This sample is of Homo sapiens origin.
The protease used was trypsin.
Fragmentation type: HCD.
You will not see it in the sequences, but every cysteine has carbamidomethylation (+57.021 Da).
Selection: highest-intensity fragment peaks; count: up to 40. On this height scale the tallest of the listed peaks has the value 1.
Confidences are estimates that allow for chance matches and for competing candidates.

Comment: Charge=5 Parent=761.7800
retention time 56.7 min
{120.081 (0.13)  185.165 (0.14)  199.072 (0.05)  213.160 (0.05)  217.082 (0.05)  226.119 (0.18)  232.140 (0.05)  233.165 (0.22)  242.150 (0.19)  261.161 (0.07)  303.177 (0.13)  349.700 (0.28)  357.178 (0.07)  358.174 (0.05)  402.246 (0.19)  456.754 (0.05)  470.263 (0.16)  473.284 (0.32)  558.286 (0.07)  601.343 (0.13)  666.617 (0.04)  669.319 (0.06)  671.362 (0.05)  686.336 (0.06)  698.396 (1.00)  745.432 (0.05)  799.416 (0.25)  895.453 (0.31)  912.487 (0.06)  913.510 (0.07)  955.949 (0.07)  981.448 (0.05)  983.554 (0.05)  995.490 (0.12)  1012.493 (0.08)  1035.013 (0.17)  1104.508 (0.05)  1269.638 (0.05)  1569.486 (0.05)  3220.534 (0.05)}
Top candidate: LQDISELLATGAGLSESEAEPDGDHNITELPQAVAGR isolated at M+1, probable
Matched intensity: 69%; Cleavages seen: 14 of 36; From protein: Suppressor of SWI4 1 homolog (PPAN, Q9NQ55); Organism: Homo sapiens; Measured neutral mass: 3803.864 Da (M+1 peak); Stretches of unproven order: L1-Q2, S5-E6, L8-A9, T10-E18, A19-E20, P21-L30, G36-R37
Fragment ions:
199.072: int. SE-H2O
217.082: int. SE
226.119: int. PQ
232.140: y2
242.150: b2
303.177: y3
349.700: y7 2+
357.178: b3
402.246: y4
470.263: b4
473.284: y5
601.343: y6
669.319: b6-NH3
686.336: b6
698.396: y7
799.416: b7
895.453: y17 2+
983.554: b9
995.490: y19 2+